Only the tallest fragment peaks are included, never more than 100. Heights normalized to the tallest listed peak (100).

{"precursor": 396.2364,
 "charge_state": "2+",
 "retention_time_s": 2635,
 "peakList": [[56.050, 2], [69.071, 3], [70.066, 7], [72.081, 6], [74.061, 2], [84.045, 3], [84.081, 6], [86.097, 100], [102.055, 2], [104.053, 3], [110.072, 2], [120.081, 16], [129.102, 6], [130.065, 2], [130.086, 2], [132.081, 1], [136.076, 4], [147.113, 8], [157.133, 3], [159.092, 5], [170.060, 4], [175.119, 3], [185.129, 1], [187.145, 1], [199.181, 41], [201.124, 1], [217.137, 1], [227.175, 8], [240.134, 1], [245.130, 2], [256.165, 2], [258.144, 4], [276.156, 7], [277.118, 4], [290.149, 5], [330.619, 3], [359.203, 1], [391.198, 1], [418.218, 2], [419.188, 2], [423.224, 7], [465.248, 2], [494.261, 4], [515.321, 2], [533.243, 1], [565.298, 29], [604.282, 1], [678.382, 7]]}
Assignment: no reliable match
Observed mass: 790.458 Da

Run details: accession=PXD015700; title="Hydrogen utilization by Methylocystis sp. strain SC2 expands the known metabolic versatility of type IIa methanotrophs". Organism: Methylocystis hydrogenophila. Experimental condition: strain: SC2; material: cells. Digested with trypsin. Spectrometer: Q Exactive.